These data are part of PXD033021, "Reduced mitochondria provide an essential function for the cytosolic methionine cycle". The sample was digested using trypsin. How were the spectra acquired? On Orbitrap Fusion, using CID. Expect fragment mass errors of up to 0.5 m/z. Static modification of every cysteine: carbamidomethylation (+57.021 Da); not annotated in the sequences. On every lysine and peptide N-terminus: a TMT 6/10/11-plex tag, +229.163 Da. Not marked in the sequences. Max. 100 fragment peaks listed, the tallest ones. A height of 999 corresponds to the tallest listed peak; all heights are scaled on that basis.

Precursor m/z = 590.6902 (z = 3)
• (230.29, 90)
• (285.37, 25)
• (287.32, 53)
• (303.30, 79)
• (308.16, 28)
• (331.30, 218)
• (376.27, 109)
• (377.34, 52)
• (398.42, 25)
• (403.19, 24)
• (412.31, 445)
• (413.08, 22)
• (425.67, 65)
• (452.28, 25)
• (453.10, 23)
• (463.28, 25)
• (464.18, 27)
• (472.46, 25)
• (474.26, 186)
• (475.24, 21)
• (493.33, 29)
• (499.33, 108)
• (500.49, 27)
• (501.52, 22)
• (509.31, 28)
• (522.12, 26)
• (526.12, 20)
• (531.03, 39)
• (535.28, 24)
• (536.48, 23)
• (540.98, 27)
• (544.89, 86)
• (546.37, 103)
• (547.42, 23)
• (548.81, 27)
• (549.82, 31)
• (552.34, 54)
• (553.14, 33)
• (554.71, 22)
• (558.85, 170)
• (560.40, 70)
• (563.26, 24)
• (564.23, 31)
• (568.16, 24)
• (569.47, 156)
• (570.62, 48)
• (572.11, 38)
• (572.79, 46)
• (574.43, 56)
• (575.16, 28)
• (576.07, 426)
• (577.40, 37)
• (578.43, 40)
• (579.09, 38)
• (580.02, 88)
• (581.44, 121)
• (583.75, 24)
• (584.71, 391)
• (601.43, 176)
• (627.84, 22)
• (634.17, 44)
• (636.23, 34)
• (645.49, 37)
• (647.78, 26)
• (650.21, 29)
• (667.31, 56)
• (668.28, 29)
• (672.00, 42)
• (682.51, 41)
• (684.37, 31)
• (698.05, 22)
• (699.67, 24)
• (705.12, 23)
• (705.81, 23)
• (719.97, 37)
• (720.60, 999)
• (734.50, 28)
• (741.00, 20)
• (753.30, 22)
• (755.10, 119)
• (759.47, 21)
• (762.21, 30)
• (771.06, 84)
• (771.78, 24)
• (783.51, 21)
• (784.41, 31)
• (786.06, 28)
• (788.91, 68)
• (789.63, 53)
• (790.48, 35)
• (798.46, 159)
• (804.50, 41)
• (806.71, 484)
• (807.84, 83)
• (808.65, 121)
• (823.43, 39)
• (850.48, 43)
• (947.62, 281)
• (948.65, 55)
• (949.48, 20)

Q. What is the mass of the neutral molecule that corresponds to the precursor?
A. Using (m/z − 1.00728) × 3, the mass is 1769.049 Da.

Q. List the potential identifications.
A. TPAPARPPALPPLSR
Estimated confidence: 99%

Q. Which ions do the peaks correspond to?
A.
331.30 b1
412.31 b6(2+)
474.26 y9(2+)
499.33 b3
500.49 b3 iso1
544.89 b9(2+)
569.47 y5
570.62 y5 iso1
584.71 p-H2O(3+)
601.43 b10(2+)
682.51 y6
720.60 y14(2+)
755.10 b13(2+)
798.46 b14(2+)
850.48 y8
947.62 y9
948.65 y9 iso1

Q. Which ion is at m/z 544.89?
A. That's b9(2+) at m/z 544.89, in other words the first 9 residues (TPAPARPPA), charge 2+.

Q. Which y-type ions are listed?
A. y5, y6, y8, y9 and y14.